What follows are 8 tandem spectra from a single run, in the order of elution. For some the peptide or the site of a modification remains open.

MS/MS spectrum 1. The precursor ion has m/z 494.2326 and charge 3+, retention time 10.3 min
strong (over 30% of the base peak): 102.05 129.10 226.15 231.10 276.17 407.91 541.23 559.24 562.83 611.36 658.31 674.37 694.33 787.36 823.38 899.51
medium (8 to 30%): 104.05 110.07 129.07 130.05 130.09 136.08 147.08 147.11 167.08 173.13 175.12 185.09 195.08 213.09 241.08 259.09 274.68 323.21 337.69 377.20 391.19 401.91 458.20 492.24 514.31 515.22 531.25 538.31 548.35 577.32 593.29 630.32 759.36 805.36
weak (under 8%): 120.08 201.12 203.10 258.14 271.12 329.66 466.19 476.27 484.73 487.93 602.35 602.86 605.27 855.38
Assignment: RDGETVETTTDTR (0.99)
Precursor mass error: -2.8 ppm | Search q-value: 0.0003
Peak labels: imm E = 102.05; y1 = 175.12; b5-H2O²⁺ = 271.12; y2 = 276.17; b6²⁺ = 329.66; y3 = 391.19; b4 = 458.20; y4 = 492.24; a5 = 531.25; b5-H2O = 541.23; b5 = 559.24; y5 = 593.29; a6 = 630.32; b6 = 658.31; y6 = 694.33; a7 = 759.36; b7 = 787.36; y7-H2O = 805.36; y7 = 823.38

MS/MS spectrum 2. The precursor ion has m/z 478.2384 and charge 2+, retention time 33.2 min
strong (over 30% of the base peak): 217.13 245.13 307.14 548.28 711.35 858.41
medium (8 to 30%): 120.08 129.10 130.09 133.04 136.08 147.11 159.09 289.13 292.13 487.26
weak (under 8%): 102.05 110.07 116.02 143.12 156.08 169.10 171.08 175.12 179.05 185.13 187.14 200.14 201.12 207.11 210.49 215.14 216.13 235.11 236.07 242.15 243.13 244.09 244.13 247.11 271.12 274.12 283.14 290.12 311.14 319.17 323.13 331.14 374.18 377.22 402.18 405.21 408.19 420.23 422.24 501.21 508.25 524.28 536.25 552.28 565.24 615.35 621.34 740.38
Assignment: PFYAGLC[Carbamidomethyl]K (0.99)
Precursor mass error: -1.1 ppm | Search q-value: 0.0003 | From protein: Nucleoside diphosphate kinase (LOC116296968, A0A6P8I8H1)
Peak labels: imm F = 120.08; y1-H2O = 129.10; y1-NH3 = 130.09; imm C(cam) = 133.04; imm Y = 136.08; y1 = 147.11; int(YA-CO) = 207.11; a2 = 217.13; int(YA) = 235.11; int(AGL) = 242.15; b2 = 245.13; int(LC[Carbamidomethyl]) = 274.12; int(FY-CO) = 283.14; y2-H2O = 289.13; y2-NH3 = 290.12; int(YAG) = 292.13; y2 = 307.14; int(FY) = 311.14; int(GLC[Carbamidomethyl]) = 331.14; int(AGLC[Carbamidomethyl]) = 402.18; int(YAGL) = 405.21; b3 = 408.19; y3 = 420.23; a5 = 508.25; b5 = 536.25; y5 = 548.28; y6 = 711.35; y7 = 858.41

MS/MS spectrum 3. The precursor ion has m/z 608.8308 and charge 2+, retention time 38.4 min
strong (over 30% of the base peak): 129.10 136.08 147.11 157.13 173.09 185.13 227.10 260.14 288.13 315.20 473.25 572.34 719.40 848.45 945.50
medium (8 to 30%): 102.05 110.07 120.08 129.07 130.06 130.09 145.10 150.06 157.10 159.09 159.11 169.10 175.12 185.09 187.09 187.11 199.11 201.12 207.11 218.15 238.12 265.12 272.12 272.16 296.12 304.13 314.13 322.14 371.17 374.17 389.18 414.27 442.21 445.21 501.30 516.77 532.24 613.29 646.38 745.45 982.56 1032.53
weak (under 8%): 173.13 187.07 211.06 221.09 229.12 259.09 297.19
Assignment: ALSPEFASVPAK (0.99)
Precursor mass error: -2.4 ppm | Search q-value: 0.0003 | From protein: Talin-2-like (LOC116304195, A0A6P8IU60)
Peak labels: imm E = 102.05; imm F = 120.08; y1-H2O = 129.10; y1-NH3 = 130.09; y1 = 147.11; int(SP-CO) = 157.10; a2 = 157.13; int(SV-CO) = 159.11; int(PA) = 169.10; int(SP) = 185.09; b2 = 185.13; int(SV) = 187.11; int(PE-CO) = 199.11; y2-NH3 = 201.12; y2 = 218.15; int(PE) = 227.10; b3 = 272.16; int(SPE-H2O) = 296.12; y3-H2O = 297.19; int(SPE) = 314.13; y3 = 315.20; int(PEF) = 374.17; y4 = 414.27; int(PEFA) = 445.21; y9²⁺ = 473.25; y5 = 501.30; y10²⁺ = 516.77; int(PEFAS) = 532.24; y6 = 572.34; y7 = 719.40; y8 = 848.45; y9 = 945.50; y10 = 1032.53

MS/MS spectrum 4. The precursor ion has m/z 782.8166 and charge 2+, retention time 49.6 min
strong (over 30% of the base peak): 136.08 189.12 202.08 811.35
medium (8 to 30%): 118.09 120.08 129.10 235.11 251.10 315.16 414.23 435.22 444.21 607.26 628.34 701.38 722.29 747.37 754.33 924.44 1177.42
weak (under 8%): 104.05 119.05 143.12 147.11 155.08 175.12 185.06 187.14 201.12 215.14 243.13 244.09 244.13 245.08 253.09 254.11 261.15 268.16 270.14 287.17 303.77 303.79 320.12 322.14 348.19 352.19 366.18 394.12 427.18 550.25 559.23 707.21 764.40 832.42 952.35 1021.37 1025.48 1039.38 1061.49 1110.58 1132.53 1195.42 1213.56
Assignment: SNIEDYDDSSSYAV (0.99)
Precursor mass error: -1.7 ppm | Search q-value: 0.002 | From protein: Major antigen-like (LOC116302485, A0A6P8ILG1)
Peak labels: y1 = 118.09; imm Y = 136.08; b2-NH3 = 185.06; y2 = 189.12; b2 = 202.08; int(IE-CO) = 215.14; int(YA) = 235.11; int(IE) = 243.13; int(ED) = 245.08; int(SY) = 251.10; a3 = 287.17; b3 = 315.16; int(SYA) = 322.14; y3 = 352.19; int(DYD) = 394.12; b4-NH3 = 427.18; b4 = 444.21; b5 = 559.23; b6 = 722.29; b8 = 952.35; b9-H2O = 1021.37; b9 = 1039.38; b11-H2O = 1195.42

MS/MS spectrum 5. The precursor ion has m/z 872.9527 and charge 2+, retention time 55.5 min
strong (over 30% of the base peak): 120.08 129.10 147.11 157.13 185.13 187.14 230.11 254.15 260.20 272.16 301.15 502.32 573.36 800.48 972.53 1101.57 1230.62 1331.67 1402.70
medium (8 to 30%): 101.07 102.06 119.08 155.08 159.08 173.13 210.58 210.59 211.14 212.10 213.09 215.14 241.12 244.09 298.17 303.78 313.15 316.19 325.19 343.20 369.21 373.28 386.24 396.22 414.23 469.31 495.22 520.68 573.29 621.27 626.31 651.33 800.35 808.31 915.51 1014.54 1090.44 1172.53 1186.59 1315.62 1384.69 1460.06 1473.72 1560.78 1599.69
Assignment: LASAATEEGDGGLGE[Methyl]ILK (0.80)
Peak labels: imm E = 102.06; y1-H2O = 129.10; y1 = 147.11; a2 = 157.13; int(AS) = 159.08; b2 = 185.13; int(ASA-H2O) = 212.10; int(ASA) = 230.11; b3-H2O = 254.15; y2 = 260.20; b3 = 272.16; int(ASAA) = 301.15; b4-H2O = 325.19; b4 = 343.20; y3 = 373.28; a5 = 386.24; b5-H2O = 396.22; b5 = 414.23; y5 = 573.36; b7-H2O = 626.31; y8 = 800.48; y9 = 915.51; y10 = 972.53; y11 = 1101.57; b13 = 1172.53; y12 = 1230.62; y13 = 1331.67; y14-H2O = 1384.69; y14 = 1402.70; y15 = 1473.72; y16 = 1560.78

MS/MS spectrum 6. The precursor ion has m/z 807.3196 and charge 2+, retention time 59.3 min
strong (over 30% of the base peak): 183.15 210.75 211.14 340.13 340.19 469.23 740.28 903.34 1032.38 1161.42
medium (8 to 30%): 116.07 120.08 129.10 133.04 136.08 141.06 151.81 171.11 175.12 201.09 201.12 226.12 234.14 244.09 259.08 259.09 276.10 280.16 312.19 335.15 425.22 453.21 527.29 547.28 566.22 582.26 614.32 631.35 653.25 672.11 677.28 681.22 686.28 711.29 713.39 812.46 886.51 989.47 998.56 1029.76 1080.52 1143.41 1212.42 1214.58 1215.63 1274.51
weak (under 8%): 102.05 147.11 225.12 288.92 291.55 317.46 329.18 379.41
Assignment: C[Pyro-carbamidomethyl]VPIEEYSSC[Carbamidomethyl]AC[Carbamidomethyl]R (0.75)
Peak labels: imm E = 102.05; imm C(cam) = 133.04; imm Y = 136.08; y1 = 175.12; int(PI-CO) = 183.15; int(PI) = 211.14; int(EE) = 259.09; y2 = 335.15; b3 = 340.13; int(PIE) = 340.19; a4 = 425.22; b4 = 453.21; int(PIEE) = 469.23; y4 = 566.22; b5 = 582.26; y5 = 653.25; y11-H2O²⁺ = 677.28; y11²⁺ = 686.28; b6 = 711.29; y6 = 740.28; y7 = 903.34; y8 = 1032.38; y9-H2O = 1143.41; y9 = 1161.42; y10 = 1274.51

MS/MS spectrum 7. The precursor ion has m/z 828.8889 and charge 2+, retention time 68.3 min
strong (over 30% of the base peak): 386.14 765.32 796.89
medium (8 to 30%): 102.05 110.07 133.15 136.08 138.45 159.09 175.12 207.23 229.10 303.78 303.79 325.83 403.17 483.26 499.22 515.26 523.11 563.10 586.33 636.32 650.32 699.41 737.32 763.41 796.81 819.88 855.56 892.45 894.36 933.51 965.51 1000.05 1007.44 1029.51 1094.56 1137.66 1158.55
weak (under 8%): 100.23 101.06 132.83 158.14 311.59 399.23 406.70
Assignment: C[Pyro-carbamidomethyl]IELEHELSM[Oxidation]LQR (0.70)
Peak labels: imm E = 102.05; imm H = 110.07; y1 = 175.12; a2 = 229.10; b3 = 386.14; y3-NH3 = 399.23; y8-CH4SO²⁺ = 483.26; b4 = 499.22; y8²⁺ = 515.26; y5-CH4SO = 586.33; y10²⁺ = 636.32; y5 = 650.32; y6-CH4SO = 699.41; a6 = 737.32; y6 = 763.41; b6 = 765.32; precursor-CH4SO²⁺ = 796.89; precursor-H2O²⁺ = 819.88; y7 = 892.45; b7 = 894.36; y8-CH4SO = 965.51; b8 = 1007.44; y8 = 1029.51; y9 = 1158.55

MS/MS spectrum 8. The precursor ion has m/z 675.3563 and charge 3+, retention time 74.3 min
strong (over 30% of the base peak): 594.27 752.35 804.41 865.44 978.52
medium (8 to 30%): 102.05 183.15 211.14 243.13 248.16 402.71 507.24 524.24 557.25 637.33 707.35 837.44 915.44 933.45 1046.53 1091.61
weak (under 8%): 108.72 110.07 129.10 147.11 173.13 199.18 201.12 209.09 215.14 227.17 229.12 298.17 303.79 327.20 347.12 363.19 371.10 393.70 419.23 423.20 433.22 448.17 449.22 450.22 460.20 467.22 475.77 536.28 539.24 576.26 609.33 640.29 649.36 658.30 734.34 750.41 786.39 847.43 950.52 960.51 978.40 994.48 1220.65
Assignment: unknown

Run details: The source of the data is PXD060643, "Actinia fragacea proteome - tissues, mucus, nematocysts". Species of origin: Actinia fragacea. Sample details: extract: SDT buffer protein extract, trypsin digest. Digestion enzyme: trypsin. The peptide ions were fragmented by HCD; the mass spectrometer was Q Exactive HF.